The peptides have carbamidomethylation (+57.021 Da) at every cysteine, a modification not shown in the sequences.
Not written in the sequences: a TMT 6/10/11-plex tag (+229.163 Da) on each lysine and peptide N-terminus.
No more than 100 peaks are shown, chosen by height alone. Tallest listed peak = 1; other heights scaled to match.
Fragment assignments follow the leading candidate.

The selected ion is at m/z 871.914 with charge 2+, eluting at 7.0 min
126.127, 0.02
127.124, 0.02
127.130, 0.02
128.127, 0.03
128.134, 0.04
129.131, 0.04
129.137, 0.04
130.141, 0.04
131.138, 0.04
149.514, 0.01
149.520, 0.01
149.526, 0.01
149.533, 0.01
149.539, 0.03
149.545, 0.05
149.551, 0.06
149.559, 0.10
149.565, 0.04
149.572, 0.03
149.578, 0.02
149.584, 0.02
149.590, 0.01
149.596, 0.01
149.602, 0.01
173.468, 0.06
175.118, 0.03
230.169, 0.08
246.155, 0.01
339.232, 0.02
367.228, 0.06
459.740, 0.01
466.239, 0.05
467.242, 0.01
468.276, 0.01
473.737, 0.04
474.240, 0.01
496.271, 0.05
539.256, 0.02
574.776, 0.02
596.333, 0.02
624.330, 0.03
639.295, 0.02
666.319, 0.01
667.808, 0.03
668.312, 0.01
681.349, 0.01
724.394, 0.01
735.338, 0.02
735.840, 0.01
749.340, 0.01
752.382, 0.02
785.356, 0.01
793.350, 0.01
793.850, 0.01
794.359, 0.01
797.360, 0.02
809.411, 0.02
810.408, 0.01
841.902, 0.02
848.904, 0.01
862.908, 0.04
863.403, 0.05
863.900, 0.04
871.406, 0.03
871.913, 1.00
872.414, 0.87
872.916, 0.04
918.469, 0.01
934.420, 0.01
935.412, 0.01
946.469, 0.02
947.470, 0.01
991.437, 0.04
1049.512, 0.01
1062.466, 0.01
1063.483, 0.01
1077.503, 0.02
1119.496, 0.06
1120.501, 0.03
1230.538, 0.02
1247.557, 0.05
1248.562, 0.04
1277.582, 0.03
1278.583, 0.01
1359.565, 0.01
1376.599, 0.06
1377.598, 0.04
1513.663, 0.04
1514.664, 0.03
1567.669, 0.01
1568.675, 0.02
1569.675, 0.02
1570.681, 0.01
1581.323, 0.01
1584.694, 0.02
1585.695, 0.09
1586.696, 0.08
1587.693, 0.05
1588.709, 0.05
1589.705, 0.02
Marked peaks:
* 126.127 = tag reporter
* 127.124 = tag reporter
* 127.130 = tag reporter
* 128.127 = tag reporter
* 128.134 = tag reporter
* 129.131 = tag reporter
* 129.137 = tag reporter
* 130.141 = tag reporter
* 131.138 = tag reporter
* 175.118 = y1
* 230.169 = cleaved tag
* 246.155 = y2
* 339.232 = a1
* 367.228 = b1
* 466.239 = y4
* 467.242 = y4 iso1
* 468.276 = a2
* 473.737 = b7^2
* 474.240 = b7^2 iso1
* 496.271 = b2
* 539.256 = b8^2
* 574.776 = b9^2
* 596.333 = a3
* 624.330 = b3
* 639.295 = b10^2
* 666.319 = y6
* 667.808 = b11^2
* 668.312 = b11^2 iso1
* 681.349 = b4
* 724.394 = a5
* 749.340 = b12^2
* 752.382 = b5
* 797.360 = y7
* 809.411 = b6
* 810.408 = b6 iso1
* 862.908 = precursor-H2O^2
* 863.403 = precursor-NH3^2
* 863.900 = precursor-NH3^2 iso1
* 871.913 = precursor^2
* 872.414 = precursor^2 iso1
* 872.916 = precursor^2 iso2
* 918.469 = a7
* 934.420 = y8
* 946.469 = b7
* 947.470 = b7 iso1
* 991.437 = y9
* 1049.512 = a8
* 1062.466 = y10
* 1077.503 = b8
* 1119.496 = y11
* 1120.501 = y11 iso1
* 1230.538 = y12-NH3
* 1247.557 = y12
* 1248.562 = y12 iso1
* 1277.582 = b10
* 1278.583 = b10 iso1
* 1359.565 = y13-NH3
* 1376.599 = y13
* 1377.598 = y13 iso1
Likeliest peptide: HEQGAGHMAEGYAR
Confidence: 99%
Modifications: only the fixed ones | Elemental formula: C70[13C]4H112N23[15N]O23S | Calculated monoisotopic mass: 1741.8157 Da | Source protein: Acetolactate synthase (CTHT_0031330, G0S4K5) | Location: 141-154 | Organism: Chaetomium thermophilum | Stretches of unproven order: none

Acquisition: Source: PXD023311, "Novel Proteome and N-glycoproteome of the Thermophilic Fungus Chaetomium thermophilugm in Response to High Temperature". The sample was taken from Thermochaetoides thermophila. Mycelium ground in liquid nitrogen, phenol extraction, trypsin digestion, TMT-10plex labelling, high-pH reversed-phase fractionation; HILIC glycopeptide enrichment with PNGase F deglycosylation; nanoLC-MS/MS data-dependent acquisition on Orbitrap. Sample conditions: strain: CGMCC 3.17990; material: mycelium; medium: CCM medium; time: 3 days growth; temperature: 30, 50 and 55 °C mixed in one TMT set; fraction: 6. The sample was digested using trypsin. Data were collected with HCD fragmentation on Q Exactive Plus.